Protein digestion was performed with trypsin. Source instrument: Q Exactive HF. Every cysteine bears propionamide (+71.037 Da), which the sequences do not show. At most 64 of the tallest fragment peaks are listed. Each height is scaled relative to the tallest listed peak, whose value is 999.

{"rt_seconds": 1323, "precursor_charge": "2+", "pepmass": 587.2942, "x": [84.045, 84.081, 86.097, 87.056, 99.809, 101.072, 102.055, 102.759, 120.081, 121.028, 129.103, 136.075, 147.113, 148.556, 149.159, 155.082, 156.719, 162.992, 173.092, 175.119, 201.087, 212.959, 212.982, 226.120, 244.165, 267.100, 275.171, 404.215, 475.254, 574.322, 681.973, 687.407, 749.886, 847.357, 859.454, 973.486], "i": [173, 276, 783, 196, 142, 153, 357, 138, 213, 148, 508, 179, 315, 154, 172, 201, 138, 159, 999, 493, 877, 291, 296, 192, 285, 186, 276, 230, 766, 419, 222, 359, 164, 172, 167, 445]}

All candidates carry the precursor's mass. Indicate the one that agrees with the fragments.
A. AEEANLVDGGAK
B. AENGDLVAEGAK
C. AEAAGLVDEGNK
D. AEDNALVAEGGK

Option: B; peptide: AENGDLVAEGAK. Ion matches (b and y): 4 for A, 9 for B, 3 for C and 3 for D.

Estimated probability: 0.99
Fragment ions: immonium E-H2O 84.05; immonium K-NH3 84.08; immonium L/I 86.10; immonium N 87.06; immonium E 102.06; y1-H2O 129.10; y1 147.11; a2 173.09; b2 201.09; y3 275.17; y4 404.22; y5 475.25; y6 574.32; y7 687.41; y9 859.45; y10 973.49